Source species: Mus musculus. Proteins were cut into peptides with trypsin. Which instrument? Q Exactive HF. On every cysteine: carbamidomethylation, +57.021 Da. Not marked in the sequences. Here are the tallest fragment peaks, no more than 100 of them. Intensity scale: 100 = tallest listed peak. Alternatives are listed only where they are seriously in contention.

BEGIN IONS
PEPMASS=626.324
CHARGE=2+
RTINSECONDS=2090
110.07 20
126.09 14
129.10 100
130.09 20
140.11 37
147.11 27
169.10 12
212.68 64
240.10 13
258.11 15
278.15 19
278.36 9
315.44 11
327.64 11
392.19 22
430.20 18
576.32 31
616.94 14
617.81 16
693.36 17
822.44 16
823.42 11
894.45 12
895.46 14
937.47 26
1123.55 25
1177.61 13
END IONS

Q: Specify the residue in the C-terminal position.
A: Lysine [K].

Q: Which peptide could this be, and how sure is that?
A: KGEDFVK(+56.03)NMK
Est. probability: 90%
Competing matches: none close

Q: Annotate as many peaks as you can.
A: y1-18 = 129.10 | y1-17 = 130.09 | y1 = 147.11 | b2-17 = 169.10 | y2 = 278.15 | y3 = 392.19 | b4 = 430.20 | y4 = 576.32 | p-17^2+ = 617.81 | y6 = 822.44 | y7 = 937.47 | y9 = 1123.55

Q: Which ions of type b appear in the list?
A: b4.

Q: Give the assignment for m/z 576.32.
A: The annotation at m/z 576.32 is y4, which stands for the last 4 residues (KNMK), charge 1+.

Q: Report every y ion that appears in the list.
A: y1, y2, y3, y4, y6, y7 and y9.